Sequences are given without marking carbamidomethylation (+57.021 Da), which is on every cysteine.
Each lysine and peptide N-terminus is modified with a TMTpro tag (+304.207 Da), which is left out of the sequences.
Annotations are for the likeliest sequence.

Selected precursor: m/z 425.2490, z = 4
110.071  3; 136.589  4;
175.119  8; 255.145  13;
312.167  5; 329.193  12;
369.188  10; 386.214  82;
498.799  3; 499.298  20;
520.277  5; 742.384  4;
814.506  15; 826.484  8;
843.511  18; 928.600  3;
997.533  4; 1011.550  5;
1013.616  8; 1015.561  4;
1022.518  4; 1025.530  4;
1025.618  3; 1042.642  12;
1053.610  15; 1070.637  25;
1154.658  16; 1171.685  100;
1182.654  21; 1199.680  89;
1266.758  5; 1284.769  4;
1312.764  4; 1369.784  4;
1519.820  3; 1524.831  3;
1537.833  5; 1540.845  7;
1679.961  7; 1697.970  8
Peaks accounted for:
mz,ion
175.119,y1 +R
136.589,y2++ +P
329.193,y3 +G
386.214,y4 +G
499.298,y5 +L
742.384,y8 +GGE
843.511,b4
1013.616,b6 +IG
1070.637,b7 +G
1199.680,b8 +E
1312.764,b9 +L
1369.784,b10 +G
255.145,y2-NH3
312.167,y3-NH3
369.188,y4-NH3
826.484,b4-NH3
498.799,b6-NH3++
1053.610,b7-NH3
1182.654,b8-NH3
1042.642,a7
1171.685,a8
1284.769,a9
1697.970,prec
Best hit: RRPEIGGELGGPR
Reliability: firm
Molecular formula: C66[13C]7H125N23[15N]2O21; Calculated monoisotopic mass: 1696.9657 Da; Bond coverage: 9 of 12; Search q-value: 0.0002; Protein's organism: Rattus norvegicus

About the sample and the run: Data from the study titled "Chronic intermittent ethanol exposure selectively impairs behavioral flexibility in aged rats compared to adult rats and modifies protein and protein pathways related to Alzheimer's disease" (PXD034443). The sample derives from Rattus norvegicus. Recorded for this sample: material: hippocampus; time: aged (70 weeks old at start); tmt mix: ethanol gavage and water gavage rats; fraction: 21. Cleaved with trypsin. Spectrometer: Q Exactive HF.